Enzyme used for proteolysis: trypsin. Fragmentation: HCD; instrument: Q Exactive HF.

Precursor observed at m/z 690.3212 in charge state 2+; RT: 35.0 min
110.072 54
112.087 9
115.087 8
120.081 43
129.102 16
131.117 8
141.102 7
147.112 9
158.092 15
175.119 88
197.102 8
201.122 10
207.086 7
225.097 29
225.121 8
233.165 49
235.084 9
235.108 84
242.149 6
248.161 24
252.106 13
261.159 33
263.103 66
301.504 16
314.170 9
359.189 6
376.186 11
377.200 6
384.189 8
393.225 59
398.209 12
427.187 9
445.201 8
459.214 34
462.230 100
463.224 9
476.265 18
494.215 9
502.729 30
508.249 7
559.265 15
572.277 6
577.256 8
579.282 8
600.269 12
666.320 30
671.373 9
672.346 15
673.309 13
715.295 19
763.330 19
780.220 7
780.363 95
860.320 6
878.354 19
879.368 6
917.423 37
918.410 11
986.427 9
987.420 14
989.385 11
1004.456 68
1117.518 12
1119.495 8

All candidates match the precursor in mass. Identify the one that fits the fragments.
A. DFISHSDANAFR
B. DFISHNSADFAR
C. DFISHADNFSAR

B - DFISHNSADFAR.

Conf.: 0.99
Ions assigned: [(110.07, "imm. H"), (112.09, "imm. R-17"), (120.08, "imm. F"), (158.09, "y1-17"), (175.12, "y1"), (197.10, "internal-SH-28"), (201.12, "internal-IS"), (207.09, "internal-SH-18"), (225.10, "internal-SH"), (233.17, "internal-FI-28"), (235.11, "a2"), (261.16, "internal-FI"), (263.10, "b2"), (376.19, "b3"), (393.23, "y3"), (445.20, "b4-18"), (459.21, "y8^2"), (463.22, "b4"), (494.22, "b9^2"), (502.73, "y9^2"), (508.25, "y4"), (559.27, "y10^2"), (579.28, "y5"), (600.27, "b5"), (666.32, "y6"), (763.33, "y7-17"), (780.36, "y7"), (917.42, "y8"), (987.42, "b9"), (1004.46, "y9")]